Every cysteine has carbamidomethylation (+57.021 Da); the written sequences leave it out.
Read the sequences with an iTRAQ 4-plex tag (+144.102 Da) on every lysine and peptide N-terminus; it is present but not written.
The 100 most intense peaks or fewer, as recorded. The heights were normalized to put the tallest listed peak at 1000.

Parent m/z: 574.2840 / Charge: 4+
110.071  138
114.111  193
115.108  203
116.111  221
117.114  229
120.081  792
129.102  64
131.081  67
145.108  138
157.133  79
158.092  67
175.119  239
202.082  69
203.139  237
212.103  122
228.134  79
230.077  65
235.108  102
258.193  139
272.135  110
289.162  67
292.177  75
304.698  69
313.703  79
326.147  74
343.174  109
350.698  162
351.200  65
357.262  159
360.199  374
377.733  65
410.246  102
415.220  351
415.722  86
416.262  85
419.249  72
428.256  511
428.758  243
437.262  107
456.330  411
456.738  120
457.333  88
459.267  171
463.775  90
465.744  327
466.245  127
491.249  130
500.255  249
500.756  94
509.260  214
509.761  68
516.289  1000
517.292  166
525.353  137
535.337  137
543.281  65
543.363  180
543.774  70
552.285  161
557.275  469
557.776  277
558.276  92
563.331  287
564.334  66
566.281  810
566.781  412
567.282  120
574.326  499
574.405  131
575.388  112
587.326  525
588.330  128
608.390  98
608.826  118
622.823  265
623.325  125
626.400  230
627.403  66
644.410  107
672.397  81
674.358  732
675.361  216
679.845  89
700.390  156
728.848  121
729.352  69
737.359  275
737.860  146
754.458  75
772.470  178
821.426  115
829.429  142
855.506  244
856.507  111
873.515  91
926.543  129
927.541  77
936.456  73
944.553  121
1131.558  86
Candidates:
#1 LTGFHETSNINDFSAGVANR (0.99)
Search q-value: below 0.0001 | Organism: Mus musculus | Order not fixed by the main ion series: T2-G3
Peak annotations:
immonium H	110.071
reporter	114.111
reporter	115.108
reporter	116.111
reporter	117.114
immonium F	120.081
tag ion	145.108
y(1)-NH3+	158.092
y(1)+	175.119
int SN	202.082
int NI	228.134
int ND	230.077
int FS	235.108
b(1)+	258.193
y(2)-NH3+	272.135
y(2)+	289.162
y(3)-NH3+	343.174
b(5)++	350.698
b(5)++ M+1	351.200
y(3)+	360.199
b(6)++	415.220
b(6)++ M+1	415.722
b(3)+	416.262
b(7)-H2O++	456.738
y(4)+	459.267
b(7)++	465.744
b(7)++ M+1	466.245
b(8)-H2O++	500.255
b(8)-H2O++ M+1	500.756
b(8)++	509.260
b(8)++ M+1	509.761
y(5)+	516.289
y(5)+ M+1	517.292
a(4)+	535.337
b(9)-H2O++	557.275
b(9)-H2O++ M+1	557.776
b(9)-H2O++ M+2	558.276
b(4)+	563.331
b(4)+ M+1	564.334
b(9)++	566.281
b(9)++ M+1	566.781
b(9)++ M+2	567.282
y(6)+	587.326
y(6)+ M+1	588.330
b(10)++	622.823
b(10)++ M+1	623.325
a(5)+	672.397
y(7)+	674.358
y(7)+ M+1	675.361
b(11)++	679.845
b(5)+	700.390
b(12)-NH3++	728.848
b(12)-NH3++ M+1	729.352
b(12)++	737.359
b(12)++ M+1	737.860
y(8)+	821.426
b(6)+	829.429
y(9)+	936.456
b(9)+	1131.558

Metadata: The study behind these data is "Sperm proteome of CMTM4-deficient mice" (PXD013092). Organism: Mus musculus. The sample: material: sperm; itraq mix: Cmtm4 knockout and wild type. Cleaved with trypsin. The instrument used was Q Exactive.